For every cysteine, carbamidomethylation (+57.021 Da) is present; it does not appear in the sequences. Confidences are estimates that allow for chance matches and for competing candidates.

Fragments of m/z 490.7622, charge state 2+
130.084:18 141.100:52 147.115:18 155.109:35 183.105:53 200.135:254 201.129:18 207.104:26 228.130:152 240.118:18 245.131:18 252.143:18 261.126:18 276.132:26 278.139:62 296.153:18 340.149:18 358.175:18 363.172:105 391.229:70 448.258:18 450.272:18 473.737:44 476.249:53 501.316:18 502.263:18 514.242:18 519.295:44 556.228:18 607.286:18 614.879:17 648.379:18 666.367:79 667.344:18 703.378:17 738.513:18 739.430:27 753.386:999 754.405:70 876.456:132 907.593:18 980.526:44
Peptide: NISFQIMK (confidence 99%)
PTMs: none; Formula: C44H73N11O12S; Explained intensity: 71%; Cleavages seen: 6 of 7; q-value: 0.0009
What each peak is:
130.08 → y1-NH3
147.12 → y1
200.14 → a2
228.13 → b2
245.13 → int(IM)
261.13 → y2-NH3
276.13 → int(FQ)
363.17 → int(SFQ)
391.23 → y3
476.25 → int(ISFQ)
502.26 → y4-NH3
519.30 → y4
666.37 → y5
703.38 → b6
753.39 → y6
980.53 → prec

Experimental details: Protease used: trypsin.